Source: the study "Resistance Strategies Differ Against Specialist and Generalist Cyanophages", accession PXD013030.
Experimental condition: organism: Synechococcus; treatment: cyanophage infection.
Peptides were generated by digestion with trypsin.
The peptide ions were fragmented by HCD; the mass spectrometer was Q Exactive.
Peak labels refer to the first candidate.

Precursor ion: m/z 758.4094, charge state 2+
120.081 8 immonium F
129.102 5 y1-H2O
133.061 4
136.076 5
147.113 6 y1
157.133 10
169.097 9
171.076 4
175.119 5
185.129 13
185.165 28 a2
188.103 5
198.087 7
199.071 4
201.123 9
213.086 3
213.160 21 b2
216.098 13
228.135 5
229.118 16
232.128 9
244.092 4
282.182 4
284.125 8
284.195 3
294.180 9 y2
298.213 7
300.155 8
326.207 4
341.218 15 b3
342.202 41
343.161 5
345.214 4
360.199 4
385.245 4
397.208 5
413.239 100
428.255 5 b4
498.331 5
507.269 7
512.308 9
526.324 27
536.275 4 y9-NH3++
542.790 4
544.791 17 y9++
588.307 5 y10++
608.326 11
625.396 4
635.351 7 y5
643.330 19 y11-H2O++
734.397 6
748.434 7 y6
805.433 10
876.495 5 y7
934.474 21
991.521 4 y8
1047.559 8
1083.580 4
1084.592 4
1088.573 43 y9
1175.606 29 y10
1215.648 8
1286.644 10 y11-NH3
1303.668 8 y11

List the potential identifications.
LVQSPDQLNNLFK
Chance of being right: 99%
Runners-up: nothing close

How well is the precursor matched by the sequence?
Calculated m/z: 758.4119; error: -3.3 ppm.